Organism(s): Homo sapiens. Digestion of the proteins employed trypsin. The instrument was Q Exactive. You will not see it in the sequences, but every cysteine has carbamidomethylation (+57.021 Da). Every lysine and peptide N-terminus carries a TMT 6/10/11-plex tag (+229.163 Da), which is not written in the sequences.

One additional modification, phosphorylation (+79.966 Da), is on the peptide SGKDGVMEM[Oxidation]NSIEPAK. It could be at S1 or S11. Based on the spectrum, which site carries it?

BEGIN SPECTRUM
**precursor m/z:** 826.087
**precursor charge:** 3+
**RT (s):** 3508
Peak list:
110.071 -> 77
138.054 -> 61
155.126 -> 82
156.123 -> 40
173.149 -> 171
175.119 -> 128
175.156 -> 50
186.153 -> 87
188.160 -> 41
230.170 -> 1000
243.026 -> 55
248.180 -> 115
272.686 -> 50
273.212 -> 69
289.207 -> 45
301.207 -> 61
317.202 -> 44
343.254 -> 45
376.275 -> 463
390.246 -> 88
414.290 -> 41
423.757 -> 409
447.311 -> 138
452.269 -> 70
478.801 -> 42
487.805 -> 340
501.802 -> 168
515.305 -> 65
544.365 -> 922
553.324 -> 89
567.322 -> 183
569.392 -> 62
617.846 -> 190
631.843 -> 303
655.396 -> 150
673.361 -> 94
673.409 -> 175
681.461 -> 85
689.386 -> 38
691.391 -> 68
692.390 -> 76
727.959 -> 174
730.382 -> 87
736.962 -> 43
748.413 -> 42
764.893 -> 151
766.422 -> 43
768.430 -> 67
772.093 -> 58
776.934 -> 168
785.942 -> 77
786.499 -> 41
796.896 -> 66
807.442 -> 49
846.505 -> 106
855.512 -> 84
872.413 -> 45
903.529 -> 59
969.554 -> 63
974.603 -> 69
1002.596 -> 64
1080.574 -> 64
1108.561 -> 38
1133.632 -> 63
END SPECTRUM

A modification at S11 accounts for b4++ at 423.757, b7++ at 567.322 and b8++ at 631.843, whereas one at S1 does not. S11 bears the modification, and the peptide is SGKDGVMEM[Oxidation]NS[Phospho]IEPAK.

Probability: 99%
Ions assigned:
* 230.170 = cleaved tag
* 272.686 = y3++
* 289.207 = a1
* 317.202 = b1
* 376.275 = y1
* 423.757 = b4++
* 447.311 = y2
* 452.269 = b5++
* 501.802 = b6++
* 544.365 = y3
* 567.322 = b7++
* 631.843 = b8++
* 655.396 = y4-H2O
* 673.409 = y4
* 796.896 = b11-H3PO4++
* 846.505 = b4
* 855.512 = y6-H3PO4
* 903.529 = b5
* 969.554 = y7-H3PO4
* 974.603 = a6
* 1002.596 = b6
* 1133.632 = b7